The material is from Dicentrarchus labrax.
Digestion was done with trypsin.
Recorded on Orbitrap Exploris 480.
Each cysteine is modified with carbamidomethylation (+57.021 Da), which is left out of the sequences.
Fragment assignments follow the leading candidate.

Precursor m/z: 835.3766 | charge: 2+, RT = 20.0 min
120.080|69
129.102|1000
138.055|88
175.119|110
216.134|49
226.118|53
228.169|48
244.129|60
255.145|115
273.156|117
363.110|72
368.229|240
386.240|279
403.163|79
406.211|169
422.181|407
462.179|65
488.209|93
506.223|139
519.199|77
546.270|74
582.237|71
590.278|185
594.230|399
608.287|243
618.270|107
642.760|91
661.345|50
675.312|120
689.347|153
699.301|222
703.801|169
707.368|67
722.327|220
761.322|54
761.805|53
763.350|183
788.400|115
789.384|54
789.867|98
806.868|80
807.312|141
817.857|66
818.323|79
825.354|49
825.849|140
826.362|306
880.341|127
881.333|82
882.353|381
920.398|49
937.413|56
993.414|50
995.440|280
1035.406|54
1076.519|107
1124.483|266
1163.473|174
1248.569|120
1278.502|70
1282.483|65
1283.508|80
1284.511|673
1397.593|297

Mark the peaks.
175.119 y1 +R
422.181 y3 +CS
594.230 y5 +GD
722.327 y6 +K
882.353 y7 +C
995.440 y8 +L
1124.483 y9 +E
1284.511 y10 +C
642.760 y10^2
1397.593 y11 +L
699.301 y11^2
763.350 y12^2 +K
806.868 y13^2 +S
273.156 b3 +GSK
386.240 b4 +L
546.270 b5 +C
675.312 b6 +E
788.400 b7 +L
1076.519 b9 +CK
1248.569 b11 +GD
519.199 y4-18
255.145 b3-18
368.229 b4-18
216.134 SK internal
403.163 LCE internal

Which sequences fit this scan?
GSKLCELCKGDCSR
Confidence in the match: confident, 99%

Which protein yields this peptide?
Serotransferrin (A0A8C4EL87), residues 230 to 243; it is shared, with other genes numbering 6.

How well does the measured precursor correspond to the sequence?
The theoretical value, m/z 835.3764, yields a relative error of +0.3 ppm.

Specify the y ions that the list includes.
y1, y3, y5, y6, y7, y8, y9, y10, y11, y12 and y13.